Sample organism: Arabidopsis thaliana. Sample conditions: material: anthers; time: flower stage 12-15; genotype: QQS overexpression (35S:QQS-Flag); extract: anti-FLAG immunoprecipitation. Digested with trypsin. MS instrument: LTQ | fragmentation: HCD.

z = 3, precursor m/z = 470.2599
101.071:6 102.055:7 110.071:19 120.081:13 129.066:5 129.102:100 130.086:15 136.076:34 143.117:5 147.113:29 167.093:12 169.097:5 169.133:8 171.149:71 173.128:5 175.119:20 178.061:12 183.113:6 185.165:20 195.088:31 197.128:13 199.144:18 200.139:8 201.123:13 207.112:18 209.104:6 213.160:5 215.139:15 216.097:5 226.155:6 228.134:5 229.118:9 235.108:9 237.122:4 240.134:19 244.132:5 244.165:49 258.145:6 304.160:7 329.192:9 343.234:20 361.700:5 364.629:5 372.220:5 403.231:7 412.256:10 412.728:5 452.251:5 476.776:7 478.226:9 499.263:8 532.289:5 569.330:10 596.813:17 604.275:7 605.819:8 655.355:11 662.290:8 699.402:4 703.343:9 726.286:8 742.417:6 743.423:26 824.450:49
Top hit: VVEEKPASPEPVK - 0.95
Modified residues: none; Elemental formula: C63H105N15O21; Calculated monoisotopic mass: 1407.7609 Da; Mass error: -2.2 ppm; Matched intensity: 41%; Cleavages seen: 7 of 12; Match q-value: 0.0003; Precursor neutral mass: 1407.758 Da; Residues whose order the peaks leave open: P6-S8, P9-E10, P11-V12
Interpreted peaks: Imm-E = 102.06; y_1-H2O = 129.10; y_1-NH3 = 130.09; y_1 = 147.11; a_2 = 171.15; b_2 = 199.14; y_3 = 343.23; y_8²⁺ = 412.73; y_9²⁺ = 476.78; y_10-H2O²⁺ = 532.29; y_5 = 569.33; y_11-H2O²⁺ = 596.81; y_11²⁺ = 605.82; y_12²⁺ = 655.36; y_8 = 824.45